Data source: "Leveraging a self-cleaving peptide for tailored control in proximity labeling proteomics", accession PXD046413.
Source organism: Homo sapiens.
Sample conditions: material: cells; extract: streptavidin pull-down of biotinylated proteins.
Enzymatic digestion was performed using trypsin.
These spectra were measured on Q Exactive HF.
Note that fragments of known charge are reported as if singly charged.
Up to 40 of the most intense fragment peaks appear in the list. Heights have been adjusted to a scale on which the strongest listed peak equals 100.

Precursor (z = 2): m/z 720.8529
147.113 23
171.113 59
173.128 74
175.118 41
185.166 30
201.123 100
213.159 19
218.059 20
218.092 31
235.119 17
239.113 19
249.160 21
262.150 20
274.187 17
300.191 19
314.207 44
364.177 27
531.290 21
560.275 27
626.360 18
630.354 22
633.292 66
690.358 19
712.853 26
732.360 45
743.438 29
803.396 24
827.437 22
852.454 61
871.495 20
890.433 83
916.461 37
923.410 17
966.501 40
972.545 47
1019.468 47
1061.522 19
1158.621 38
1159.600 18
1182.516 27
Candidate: SLVAFEGEGQFEK
ID confidence: 90%
Also possible: none
PTMs: none | Chemical formula: C65H97N15O22 | Calculated monoisotopic mass: 1439.6933 Da | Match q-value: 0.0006 | Measured neutral mass: 1439.691 Da
Annotated peaks:
* 201.123 = b2
* 890.433 = b9
* 173.128 = a2
* 147.113 = y1
* 300.191 = b3
* 923.410 = y8